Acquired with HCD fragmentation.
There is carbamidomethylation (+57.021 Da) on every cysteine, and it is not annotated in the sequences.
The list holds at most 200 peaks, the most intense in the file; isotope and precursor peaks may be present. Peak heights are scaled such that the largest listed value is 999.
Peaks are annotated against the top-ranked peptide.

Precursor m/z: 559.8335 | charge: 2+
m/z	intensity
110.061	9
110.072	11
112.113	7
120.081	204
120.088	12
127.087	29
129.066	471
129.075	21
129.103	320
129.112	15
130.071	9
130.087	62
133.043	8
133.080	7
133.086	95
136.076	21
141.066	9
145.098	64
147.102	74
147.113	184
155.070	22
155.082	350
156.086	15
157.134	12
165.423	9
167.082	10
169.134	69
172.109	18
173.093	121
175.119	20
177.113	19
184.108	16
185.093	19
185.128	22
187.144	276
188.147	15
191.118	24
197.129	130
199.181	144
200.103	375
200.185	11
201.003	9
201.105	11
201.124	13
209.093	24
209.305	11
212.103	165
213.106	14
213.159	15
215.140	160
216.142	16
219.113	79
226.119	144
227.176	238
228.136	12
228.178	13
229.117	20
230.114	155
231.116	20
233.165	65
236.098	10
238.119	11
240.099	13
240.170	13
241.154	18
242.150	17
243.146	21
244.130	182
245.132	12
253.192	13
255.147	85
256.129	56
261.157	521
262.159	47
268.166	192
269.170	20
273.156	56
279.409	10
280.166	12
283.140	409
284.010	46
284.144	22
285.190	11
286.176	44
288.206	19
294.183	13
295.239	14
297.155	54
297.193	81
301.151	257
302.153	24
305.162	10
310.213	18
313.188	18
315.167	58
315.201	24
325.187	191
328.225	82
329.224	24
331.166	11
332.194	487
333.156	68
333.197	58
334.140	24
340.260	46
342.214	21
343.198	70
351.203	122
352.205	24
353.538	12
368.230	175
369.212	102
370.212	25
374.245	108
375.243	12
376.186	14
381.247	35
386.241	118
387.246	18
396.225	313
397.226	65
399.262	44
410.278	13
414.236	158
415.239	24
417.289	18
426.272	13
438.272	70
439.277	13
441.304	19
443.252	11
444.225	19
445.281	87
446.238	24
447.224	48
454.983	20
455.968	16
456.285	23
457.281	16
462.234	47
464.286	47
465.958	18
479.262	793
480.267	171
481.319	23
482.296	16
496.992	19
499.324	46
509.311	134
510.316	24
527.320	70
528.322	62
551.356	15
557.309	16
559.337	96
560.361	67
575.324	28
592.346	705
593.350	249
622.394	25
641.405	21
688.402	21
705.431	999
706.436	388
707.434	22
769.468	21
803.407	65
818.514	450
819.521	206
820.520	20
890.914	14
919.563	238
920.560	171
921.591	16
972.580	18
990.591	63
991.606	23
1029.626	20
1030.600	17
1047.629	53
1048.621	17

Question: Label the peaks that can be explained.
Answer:
147.113	y1 +K
261.157	y2 +N
332.194	y3 +A
479.262	y4 +F
592.346	y5 +I
705.431	y6 +L
818.514	y7 +L
919.563	y8 +T
990.591	y9 +A
1047.629	y10 +G
129.066	b2 +AG
200.103	b3 +A
301.151	b4 +T
414.236	b5 +L
527.320	b6 +L
129.103	y1-18
130.087	y1-17
243.146	y2-18
244.130	y2-17
315.167	y3-17
462.234	y4-17
575.324	y5-17
688.402	y6-17
1030.600	y10-17
283.140	b4-18
396.225	b5-18
509.311	b6-18
622.394	b7-18
769.468	b8-18
172.109	a3
273.156	a4
386.241	a5
499.324	a6
145.098	internal-AT-28
155.082	internal-AT-18
173.093	internal-AT
187.144	internal-TL-28
191.118	internal-FA-28
197.129	internal-TL-18
199.181	internal-LL-28
212.103	internal-GAT-18
215.140	internal-TL
219.113	internal-FA
227.176	internal-LL
230.114	internal-GAT
268.166	internal-ATL-18
286.176	internal-ATL
310.213	internal-TLL-18
328.225	internal-TLL
333.156	internal-FAN
340.260	internal-LLI
343.198	internal-GATL
374.245	internal-LIF
399.262	internal-ATLL
445.281	internal-LIFA
446.238	internal-IFAN
120.081	immonium F
156.086	internal-AT-18 iso1
188.147	internal-TL-28 iso1
200.185	internal-LL-28 iso1
201.105	b3 iso1
213.106	internal-GAT-18 iso1
216.142	internal-TL iso1
228.178	internal-LL iso1
231.116	internal-GAT iso1
245.132	y2-17 iso1
262.159	y2 iso1
269.170	internal-ATL-18 iso1
284.144	b4-18 iso1
302.153	b4 iso1
333.197	y3 iso1
387.246	a5 iso1
397.226	b5-18 iso1
415.239	b5 iso1
480.267	y4 iso1
510.316	b6-18 iso1
593.350	y5 iso1
706.436	y6 iso1
707.434	y6 iso2
819.521	y7 iso1
820.520	y7 iso2
920.560	y8 iso1

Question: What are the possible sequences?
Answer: AGATLLIFANK, 99%

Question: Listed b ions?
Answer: b2, b3, b4, b5 and b6.

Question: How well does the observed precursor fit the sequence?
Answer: Against the calculated m/z of 559.8320, the error is +2.6 ppm.

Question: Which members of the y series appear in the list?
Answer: y1, y2, y3, y4, y5, y6, y7, y8, y9 and y10.

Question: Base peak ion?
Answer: m/z 705.431 is y6: the last 6 residues (LIFANK), charge 1+.